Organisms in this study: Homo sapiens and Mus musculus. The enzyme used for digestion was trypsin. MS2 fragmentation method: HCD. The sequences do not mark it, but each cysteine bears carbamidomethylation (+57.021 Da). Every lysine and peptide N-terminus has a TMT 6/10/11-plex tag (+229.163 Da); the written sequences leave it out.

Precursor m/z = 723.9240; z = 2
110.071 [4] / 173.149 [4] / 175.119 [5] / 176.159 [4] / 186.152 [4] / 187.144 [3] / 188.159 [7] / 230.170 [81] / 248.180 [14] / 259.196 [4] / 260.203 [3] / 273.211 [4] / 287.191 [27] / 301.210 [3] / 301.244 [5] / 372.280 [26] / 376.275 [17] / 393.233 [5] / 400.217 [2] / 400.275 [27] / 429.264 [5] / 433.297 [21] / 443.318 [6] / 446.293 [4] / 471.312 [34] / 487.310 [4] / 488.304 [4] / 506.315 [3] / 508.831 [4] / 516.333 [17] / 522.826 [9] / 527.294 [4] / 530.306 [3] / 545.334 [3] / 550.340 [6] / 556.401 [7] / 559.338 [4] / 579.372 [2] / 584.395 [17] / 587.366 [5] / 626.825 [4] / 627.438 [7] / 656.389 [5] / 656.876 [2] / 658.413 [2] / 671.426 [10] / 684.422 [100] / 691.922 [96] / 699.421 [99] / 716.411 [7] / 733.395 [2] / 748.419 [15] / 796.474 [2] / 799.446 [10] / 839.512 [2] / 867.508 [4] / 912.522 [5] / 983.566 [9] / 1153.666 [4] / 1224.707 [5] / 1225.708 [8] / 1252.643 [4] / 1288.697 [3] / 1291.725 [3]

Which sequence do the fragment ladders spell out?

Converting the precursor at m/z 723.9240 (2+) to neutral mass gives 1445.833 Da.

Take water plus a proton (19.018) as the start and read the y series from the C-terminus:
y1 376.275: +357.257 = K(+229.16)
y2 433.297: +57.022 = G
y? 748.419: +315.122 = maybe E + W; order not shown
From the last y ion to the intact peptide (MH+): 698.42 = unidentified residues

Here is the b series, read from the N-terminus and starting from a proton (1.007):
b1 287.191: +286.184 = G with the terminal +229.16
b2 400.275: +113.084 = L/I
b3 471.312: +71.037 = A
b4 584.395: +113.083 = L/I
b5 699.421: +115.026 = D
b6 796.474: +97.053 = P
b7 867.508: +71.034 = A
(MH+ - H2O) less the final b ion: 561.32 = unidentified residues

Across the two ladders, b 867.508 to the complement of y 433.297: 147.04 = M(+15.99)

Matched to GIALDPAM[Oxidation]GK, 1445.832 Da calc. The masses do not tell L from I, so that choice is not read from the ladders.

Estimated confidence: secure
What each peak is: 230.170 is intact tag, 259.196 is a1, 287.191 is b1, 372.280 is a2, 376.275 is y1, 400.275 is b2, 433.297 is y2, 443.318 is a3, 471.312 is b3, 516.333 is y3-CH4SO, 556.401 is a4, 584.395 is b4, 587.366 is y4-CH4SO, 671.426 is a5, 684.422 is y5-CH4SO, 691.922 is prec-CH4SO(2+), 699.421 is b5, 748.419 is y5, 796.474 is b6, 799.446 is y6-CH4SO, 839.512 is a7, 867.508 is b7, 983.566 is y8-CH4SO